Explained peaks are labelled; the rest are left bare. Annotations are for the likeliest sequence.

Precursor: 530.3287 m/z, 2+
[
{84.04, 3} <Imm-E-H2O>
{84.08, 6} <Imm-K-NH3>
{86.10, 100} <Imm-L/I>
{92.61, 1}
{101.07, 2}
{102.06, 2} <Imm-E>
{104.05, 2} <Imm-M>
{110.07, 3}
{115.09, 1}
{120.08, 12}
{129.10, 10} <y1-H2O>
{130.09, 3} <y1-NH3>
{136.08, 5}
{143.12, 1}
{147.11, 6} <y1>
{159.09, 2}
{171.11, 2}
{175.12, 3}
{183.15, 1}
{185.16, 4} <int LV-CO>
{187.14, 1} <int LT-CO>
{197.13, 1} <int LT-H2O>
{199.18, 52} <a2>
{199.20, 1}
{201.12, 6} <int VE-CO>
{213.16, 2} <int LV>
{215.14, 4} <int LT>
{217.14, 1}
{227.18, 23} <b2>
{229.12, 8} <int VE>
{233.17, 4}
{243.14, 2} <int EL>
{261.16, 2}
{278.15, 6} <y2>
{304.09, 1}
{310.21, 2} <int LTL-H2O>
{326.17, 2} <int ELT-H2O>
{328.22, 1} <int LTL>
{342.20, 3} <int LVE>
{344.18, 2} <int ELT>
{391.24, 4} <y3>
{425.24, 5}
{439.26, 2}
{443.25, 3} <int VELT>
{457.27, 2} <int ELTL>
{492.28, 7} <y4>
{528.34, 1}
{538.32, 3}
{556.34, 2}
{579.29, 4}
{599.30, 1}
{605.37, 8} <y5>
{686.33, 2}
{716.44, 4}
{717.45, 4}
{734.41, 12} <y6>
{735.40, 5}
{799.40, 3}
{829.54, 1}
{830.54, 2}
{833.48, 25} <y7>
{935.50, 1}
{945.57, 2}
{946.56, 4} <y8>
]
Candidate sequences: {"LLVELTLMK": 0.99}
PTMs: none | Precursor mass error: +1.8 ppm | Intensity explained: 79% | Backbone bonds with an ion: 8 of 8 | Observed mass: 1058.643 Da

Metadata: This sample is of Maribacter sp. MAR_2009_72 origin. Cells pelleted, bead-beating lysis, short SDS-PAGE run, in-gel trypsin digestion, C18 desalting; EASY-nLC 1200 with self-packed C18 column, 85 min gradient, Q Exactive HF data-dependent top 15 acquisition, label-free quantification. The sample: strain: MAR_2009_72 (DSM 29384); material: cells; medium: HaHa_100V with 0.3 g/L casamino acids; treatment: galactose; dose: 2 g/L; time: harvest at OD600 0.25. Protein digestion was performed with trypsin. Instrument: Q Exactive HF; fragmentation: HCD.